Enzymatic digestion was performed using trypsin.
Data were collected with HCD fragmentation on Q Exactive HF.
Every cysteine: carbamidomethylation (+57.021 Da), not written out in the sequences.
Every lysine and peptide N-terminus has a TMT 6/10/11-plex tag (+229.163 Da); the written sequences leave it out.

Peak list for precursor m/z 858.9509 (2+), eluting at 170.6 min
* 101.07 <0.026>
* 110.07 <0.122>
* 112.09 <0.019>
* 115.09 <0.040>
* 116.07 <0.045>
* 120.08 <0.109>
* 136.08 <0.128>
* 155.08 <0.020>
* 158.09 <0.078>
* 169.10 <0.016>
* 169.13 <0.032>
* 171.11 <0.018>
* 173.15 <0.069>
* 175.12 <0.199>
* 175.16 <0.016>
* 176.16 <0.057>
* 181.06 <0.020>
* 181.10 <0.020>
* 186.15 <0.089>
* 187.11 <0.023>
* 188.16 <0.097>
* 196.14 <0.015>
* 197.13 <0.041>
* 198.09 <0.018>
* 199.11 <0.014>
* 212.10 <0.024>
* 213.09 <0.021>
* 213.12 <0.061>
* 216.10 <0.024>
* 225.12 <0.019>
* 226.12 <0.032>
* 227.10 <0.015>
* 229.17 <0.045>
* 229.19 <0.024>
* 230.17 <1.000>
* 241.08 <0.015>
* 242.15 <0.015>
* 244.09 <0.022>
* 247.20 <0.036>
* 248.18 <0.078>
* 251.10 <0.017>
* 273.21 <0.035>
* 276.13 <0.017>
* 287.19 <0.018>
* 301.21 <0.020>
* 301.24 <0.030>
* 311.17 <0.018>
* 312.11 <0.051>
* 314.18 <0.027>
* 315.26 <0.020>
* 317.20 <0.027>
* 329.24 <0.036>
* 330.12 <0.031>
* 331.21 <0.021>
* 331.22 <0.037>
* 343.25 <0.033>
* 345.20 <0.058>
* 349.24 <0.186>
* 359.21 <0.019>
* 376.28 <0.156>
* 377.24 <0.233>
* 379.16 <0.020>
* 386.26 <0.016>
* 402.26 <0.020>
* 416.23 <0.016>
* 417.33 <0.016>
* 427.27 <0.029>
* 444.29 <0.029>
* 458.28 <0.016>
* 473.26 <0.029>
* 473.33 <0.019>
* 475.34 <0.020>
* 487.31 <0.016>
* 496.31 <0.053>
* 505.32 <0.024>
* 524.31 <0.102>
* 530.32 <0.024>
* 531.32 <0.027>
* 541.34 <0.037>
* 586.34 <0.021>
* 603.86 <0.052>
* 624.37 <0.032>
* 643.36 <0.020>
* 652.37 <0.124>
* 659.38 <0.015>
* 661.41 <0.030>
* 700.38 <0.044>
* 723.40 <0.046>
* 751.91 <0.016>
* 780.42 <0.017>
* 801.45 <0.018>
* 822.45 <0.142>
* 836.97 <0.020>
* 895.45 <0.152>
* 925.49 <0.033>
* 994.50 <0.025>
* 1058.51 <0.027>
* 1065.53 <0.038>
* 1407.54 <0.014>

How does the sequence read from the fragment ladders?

The precursor m/z of 858.9509 at charge 2+ translates to a neutral mass of 1715.887 Da.

In the y series, reading runs from the C-terminus and begins at water plus a proton (19.018):
y1 175.12: +156.10 = R
y? 331.21: +156.09 = a gap that may be R, or G + V (this step gives no order)
y? 444.29: +113.08 = L/I
y? 659.38: +215.09 = a gap that may be N + T, or Q + S (this step gives no order)
y? 822.45: +163.07 = Y
y? 994.50: +172.05 = a gap that may be D + G (this step gives no order)
y? 1065.53: +71.03 = A
Interval from the last y ion to the full peptide (MH+): 651.36 = an unread stretch

b ions read from the N-terminal end; the starting point is a proton (1.007):
b1 377.24: +376.23 = F with the terminal +229.16
b2 524.31: +147.07 = F
b3 652.37: +128.06 = Q
b4 723.40: +71.03 = A
b5 780.42: +57.02 = G
b6 895.45: +115.03 = D
b7 1058.51: +163.06 = Y

Together the steps give FFQAGDY<gap 215.09>L<gap 156.09>R, with each open stretch written as its mass. L stands for leucine or isoleucine, which have the same mass.

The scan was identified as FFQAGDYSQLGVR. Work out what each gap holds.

Gap 215.09 -> SQ (215.091)
Gap 156.09 -> GV (156.090)
Peptide mass: 1715.883 Da (calculated).

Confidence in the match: 99%
Peak annotations:
- 101.07: imm. Q
- 112.09: imm. R-NH3
- 120.08: imm. F
- 136.08: imm. Y
- 158.09: y1-NH3
- 175.12: y1
- 230.17: whole tag
- 244.09: int AGD
- 314.18: y3-NH3
- 331.21: y3
- 349.24: a1
- 377.24: b1
- 379.16: int YSQ
- 427.27: y4-NH3
- 444.29: y4
- 496.31: a2
- 524.31: b2
- 624.37: a3
- 652.37: b3
- 659.38: y6
- 723.40: b4
- 780.42: b5
- 822.45: y7
- 895.45: b6
- 994.50: y9
- 1058.51: b7
- 1065.53: y10